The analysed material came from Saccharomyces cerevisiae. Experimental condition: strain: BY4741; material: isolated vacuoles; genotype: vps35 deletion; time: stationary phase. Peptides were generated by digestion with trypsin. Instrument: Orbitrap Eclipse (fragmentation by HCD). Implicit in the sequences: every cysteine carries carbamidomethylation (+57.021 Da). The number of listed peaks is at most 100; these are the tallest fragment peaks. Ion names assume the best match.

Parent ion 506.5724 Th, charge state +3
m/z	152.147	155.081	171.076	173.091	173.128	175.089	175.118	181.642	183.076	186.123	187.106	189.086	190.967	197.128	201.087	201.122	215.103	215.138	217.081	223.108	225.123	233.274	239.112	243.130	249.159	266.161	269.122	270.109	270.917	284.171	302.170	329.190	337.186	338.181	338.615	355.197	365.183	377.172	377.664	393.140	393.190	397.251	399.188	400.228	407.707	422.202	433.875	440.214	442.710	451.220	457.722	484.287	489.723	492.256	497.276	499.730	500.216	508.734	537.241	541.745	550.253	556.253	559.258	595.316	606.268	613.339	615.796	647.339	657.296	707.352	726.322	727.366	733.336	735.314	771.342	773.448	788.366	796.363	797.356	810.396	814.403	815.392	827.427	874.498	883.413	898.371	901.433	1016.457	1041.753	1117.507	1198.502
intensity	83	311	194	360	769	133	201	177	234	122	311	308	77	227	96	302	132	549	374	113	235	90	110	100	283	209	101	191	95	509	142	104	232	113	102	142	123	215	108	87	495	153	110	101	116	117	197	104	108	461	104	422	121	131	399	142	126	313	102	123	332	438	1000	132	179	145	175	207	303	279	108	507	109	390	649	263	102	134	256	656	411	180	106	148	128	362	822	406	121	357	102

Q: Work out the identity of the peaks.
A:
284.17: y2
397.25: y3
484.29: y4
727.37: y6
814.40: y7
407.71: y7^2+
901.43: y8
451.22: y8^2+
1016.46: y9
508.73: y9^2+
1117.51: y10
559.26: y10^2+
615.80: y11^2+
201.09: b2
266.16: y2-H2O
595.32: y5-H2O
399.19: y7-NH3^2+
883.41: y8-H2O
442.71: y8-NH3^2+
499.73: y9-H2O^2+
500.22: y9-NH3^2+
550.25: y10-H2O^2+
183.08: b2-H2O
270.11: b3-H2O
173.09: a2
302.17: internal SLT
338.18: internal SLH

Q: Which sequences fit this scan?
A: EASLTDSSNESLHK 99%
Probably mixed in: ELNTYAM[Oxidation]R [z=2] - y1 175.12, y3 393.19, y4 556.25, y5 657.30, y6 771.34